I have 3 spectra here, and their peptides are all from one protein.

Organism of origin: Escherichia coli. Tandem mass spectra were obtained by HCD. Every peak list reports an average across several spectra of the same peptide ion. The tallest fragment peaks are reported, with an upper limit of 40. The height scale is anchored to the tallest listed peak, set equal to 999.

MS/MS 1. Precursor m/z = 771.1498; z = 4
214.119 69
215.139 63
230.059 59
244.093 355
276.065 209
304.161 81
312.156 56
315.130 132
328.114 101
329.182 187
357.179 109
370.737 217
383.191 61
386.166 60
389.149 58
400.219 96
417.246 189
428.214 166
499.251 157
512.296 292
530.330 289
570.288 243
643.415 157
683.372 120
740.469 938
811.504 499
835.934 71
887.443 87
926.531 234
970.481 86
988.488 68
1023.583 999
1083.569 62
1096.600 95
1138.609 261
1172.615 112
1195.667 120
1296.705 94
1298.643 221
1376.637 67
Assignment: AGDIAAAIGLKDVTTGDTLC[Carbamidomethyl]DPDAPIILER [0.99]
Peak annotations: int AAA at 214.119 | int TL at 215.139 | b3 at 244.093 | int C[Carbamidomethyl]D at 276.065 | y2 at 304.161 | int DPD at 328.114 | a4 at 329.182 | b4 at 357.179 | y6^2 at 370.737 | int LC[Carbamidomethyl]D at 389.149 | y3-NH3 at 400.219 | y3 at 417.246 | b5 at 428.214 | b6 at 499.251 | y9^2 at 512.296 | y4 at 530.330 | b7 at 570.288 | y5 at 643.415 | b8 at 683.372 | y6 at 740.469 | y7 at 811.504 | b18^2 at 835.934 | y8 at 926.531 | y9 at 1023.583 | b12 at 1096.600 | y10 at 1138.609 | b13 at 1195.667 | b14 at 1296.705 | y11 at 1298.643

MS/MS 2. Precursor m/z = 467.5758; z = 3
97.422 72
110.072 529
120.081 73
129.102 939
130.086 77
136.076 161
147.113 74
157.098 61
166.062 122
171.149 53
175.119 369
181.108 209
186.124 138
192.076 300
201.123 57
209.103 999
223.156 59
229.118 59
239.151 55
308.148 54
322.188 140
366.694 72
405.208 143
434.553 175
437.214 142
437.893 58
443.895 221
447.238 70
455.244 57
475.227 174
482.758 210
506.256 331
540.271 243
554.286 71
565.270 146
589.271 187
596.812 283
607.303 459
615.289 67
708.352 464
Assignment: AHIDAGKTTTTER [0.99]
Peak annotations: imm(H) at 110.072 | y1 at 175.119 | a2 at 181.108 | int GK at 186.124 | int ID-CO at 201.123 | b2 at 209.103 | int ID at 229.118 | b3 at 322.188 | y3 at 405.208 | b4 at 437.214 | y12^3 at 443.895 | y8^2 at 447.238 | y9^2 at 482.758 | y4 at 506.256 | y10^2 at 540.271 | b6 at 565.270 | y11^2 at 596.812 | y5 at 607.303 | y6 at 708.352

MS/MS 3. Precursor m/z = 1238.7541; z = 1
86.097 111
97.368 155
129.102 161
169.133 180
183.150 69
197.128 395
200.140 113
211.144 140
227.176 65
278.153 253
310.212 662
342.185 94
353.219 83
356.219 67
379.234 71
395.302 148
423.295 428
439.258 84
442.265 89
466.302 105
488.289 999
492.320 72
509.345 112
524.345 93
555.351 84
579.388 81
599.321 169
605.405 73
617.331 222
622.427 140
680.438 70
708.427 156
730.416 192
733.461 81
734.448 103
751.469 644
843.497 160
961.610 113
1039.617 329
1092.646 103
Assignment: AKPVLLEPIMK [0.99]
Peak annotations: imm(L/I) at 86.097 | y1-H2O at 129.102 | int PV-CO at 169.133 | int PI-CO at 183.150 | int PV at 197.128 | b2 at 200.140 | int PI at 211.144 | int LL at 227.176 | y2 at 278.153 | int PVL at 310.212 | int PIM at 342.185 | int LLE at 356.219 | int PVLL at 423.295 | y4 at 488.289 | b5-NH3 at 492.320 | b5 at 509.345 | y5-H2O at 599.321 | b6-NH3 at 605.405 | y5 at 617.331 | b6 at 622.427 | y6 at 730.416 | b7-H2O at 733.461 | b7-NH3 at 734.448 | b7 at 751.469 | y7 at 843.497 | b9 at 961.610 | y9 at 1039.617 | b10 at 1092.646

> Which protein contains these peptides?
Elongation factor G (fusA, P0A6M8).

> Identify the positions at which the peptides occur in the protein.
AHIDAGKTTTTER (17-29), AGDIAAAIGLKDVTTGDTLCDPDAPIILER (379-408), AKPVLLEPIMK (608-618).

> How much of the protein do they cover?
They cover 8% of the protein, 54 of its 704 residues.